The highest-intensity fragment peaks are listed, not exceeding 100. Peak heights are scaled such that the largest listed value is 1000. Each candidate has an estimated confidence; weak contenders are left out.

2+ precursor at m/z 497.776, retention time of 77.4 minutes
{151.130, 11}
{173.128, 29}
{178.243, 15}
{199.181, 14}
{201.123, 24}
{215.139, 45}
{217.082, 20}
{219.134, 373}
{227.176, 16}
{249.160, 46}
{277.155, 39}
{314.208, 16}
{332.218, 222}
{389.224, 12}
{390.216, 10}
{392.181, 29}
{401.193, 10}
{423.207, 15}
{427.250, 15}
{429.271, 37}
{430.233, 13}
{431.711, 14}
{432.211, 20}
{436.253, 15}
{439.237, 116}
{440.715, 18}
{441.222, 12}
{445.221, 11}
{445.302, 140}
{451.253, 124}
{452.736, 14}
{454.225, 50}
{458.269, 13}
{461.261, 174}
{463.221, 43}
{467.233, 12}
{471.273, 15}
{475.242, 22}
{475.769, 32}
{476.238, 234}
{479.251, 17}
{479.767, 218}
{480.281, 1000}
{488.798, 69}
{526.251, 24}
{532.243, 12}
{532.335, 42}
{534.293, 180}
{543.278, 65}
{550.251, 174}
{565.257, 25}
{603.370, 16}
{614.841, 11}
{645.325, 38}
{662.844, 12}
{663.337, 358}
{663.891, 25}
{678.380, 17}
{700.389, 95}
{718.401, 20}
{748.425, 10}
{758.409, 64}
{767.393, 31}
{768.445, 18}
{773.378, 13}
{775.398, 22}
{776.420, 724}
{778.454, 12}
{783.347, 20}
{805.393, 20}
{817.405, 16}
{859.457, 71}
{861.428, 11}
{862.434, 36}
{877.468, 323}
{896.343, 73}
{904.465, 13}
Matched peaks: 219.13 [y_2]; 332.22 [y_3]; 445.30 [y_4]; 532.34 [y_5]; 603.37 [y_6]; 718.40 [y_7]; 277.16 [b_2]; 392.18 [b_3]; 463.22 [b_4]; 550.25 [b_5]; 663.34 [b_6]; 776.42 [b_7]; 877.47 [b_8]; 201.12 [y_2-H2O]; 314.21 [y_3-H2O]; 700.39 [y_7-H2O]; 532.24 [b_5-H2O]; 645.33 [b_6-H2O]; 758.41 [b_7-H2O]; 859.46 [b_8-H2O]; 249.16 [a_2]; 748.43 [a_7]; 199.18 [internal LI-CO]; 215.14 [internal IT]; 227.18 [internal LI]
Possible sequences:
1) YLDASLITV | 99%
Modified residues: none
Chemical formula: C46H75N9O15
Monoisotopic mass: 993.5383 Da
Bond coverage: 7 of 8
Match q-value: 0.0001
From protein: ATP-dependent RNA helicase DHX8 (DHX8, Q14562)
Residues: 756-764

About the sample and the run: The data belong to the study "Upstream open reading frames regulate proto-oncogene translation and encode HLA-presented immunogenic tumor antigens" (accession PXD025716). Sample source (organism): Homo sapiens. Experimental condition: material: CD34-enriched hematopoietic progenitor cells from mobilized blood; clinical group: benign (no hematological malignancy); extract: HLA class I peptides (W6/32 immunoaffinity); method: nano-LC-MS/MS, Orbitrap Fusion Lumos, CID, positive. These peptides were analyzed without prior protease digestion. Which fragmentation method? CID.